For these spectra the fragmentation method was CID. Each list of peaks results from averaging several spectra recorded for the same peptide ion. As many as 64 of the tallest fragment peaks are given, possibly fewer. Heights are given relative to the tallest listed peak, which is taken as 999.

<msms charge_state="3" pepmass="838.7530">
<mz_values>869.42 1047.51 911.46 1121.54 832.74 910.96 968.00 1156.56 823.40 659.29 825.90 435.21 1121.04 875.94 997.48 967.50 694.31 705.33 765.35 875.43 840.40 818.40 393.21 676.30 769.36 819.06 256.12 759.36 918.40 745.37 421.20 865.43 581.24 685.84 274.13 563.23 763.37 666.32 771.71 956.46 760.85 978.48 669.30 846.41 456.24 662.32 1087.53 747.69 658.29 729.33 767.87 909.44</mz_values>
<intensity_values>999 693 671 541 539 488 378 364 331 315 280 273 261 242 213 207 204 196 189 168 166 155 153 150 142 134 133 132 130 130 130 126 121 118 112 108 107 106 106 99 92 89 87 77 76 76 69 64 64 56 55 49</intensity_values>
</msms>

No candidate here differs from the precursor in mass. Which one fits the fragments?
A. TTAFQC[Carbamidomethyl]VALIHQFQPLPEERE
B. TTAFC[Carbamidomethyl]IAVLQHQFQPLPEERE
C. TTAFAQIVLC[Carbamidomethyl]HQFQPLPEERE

B fits best. Matched b and y ions per candidate: 14 for A, 21 for B and 13 for C.

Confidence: 99%
Fragment annotation: 869.42 [y7] | 1047.51 [y17 2+] | 911.46 [y15 2+ iso1] | 1121.54 [y18 2+ iso1] | 832.74 [prec-H2O 3+] | 910.96 [y15 2+] | 968.00 [y16 2+ iso1] | 1156.56 [y19 2+] | 823.40 [b14 2+] | 659.29 [y5] | 825.90 [y13 2+] | 435.21 [y7 2+] | 1121.04 [y18 2+] | 875.94 [y14 2+ iso1] | 997.48 [y8] | 967.50 [y16 2+] | 694.31 [b6] | 705.33 [y11 2+] | 765.35 [b7] | 875.43 [y14 2+] | 393.21 [a4] | 676.30 [b6-H2O] | 769.36 [y12 2+] | 256.12 [b3-H2O] | 759.36 [b13 2+] | 421.20 [b4] | 581.24 [b5] | 685.84 [b12 2+] | 274.13 [b3] | 666.32 [a6] | 760.85 [y12-NH3 2+] | 846.41 [b8-H2O] | 1087.53 [b10-H2O] | 747.69 [y18 3+]